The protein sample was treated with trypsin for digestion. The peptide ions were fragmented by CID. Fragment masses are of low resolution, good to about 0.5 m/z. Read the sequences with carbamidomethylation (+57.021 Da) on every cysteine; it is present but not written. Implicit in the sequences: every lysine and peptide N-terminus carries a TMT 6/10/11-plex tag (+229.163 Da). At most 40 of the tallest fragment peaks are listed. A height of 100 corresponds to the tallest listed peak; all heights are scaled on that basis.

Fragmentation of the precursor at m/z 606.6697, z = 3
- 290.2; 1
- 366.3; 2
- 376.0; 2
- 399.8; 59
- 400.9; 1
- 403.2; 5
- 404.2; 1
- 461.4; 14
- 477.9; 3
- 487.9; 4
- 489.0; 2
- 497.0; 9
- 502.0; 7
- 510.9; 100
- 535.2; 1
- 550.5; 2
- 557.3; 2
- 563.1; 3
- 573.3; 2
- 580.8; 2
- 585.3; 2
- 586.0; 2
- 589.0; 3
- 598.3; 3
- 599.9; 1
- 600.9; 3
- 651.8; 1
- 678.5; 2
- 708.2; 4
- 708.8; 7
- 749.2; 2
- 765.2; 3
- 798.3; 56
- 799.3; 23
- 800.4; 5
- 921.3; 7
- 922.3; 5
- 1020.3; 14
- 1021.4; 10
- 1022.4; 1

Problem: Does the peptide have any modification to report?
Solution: None to report.

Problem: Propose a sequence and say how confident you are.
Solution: AYVSVDGVPQGILDR [confident, 99%]

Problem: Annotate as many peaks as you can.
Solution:
  399.8 y7 2+
  461.4 b7 2+
  510.9 b8 2+
  563.1 b3
  708.2 b12 2+
  749.2 b5
  798.3 y7
  799.3 y7 M+1
  921.3 b7
  1020.3 b8
  1021.4 b8 M+1

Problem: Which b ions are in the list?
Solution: b3, b5, b7, b8 and b12.

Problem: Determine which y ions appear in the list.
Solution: y7.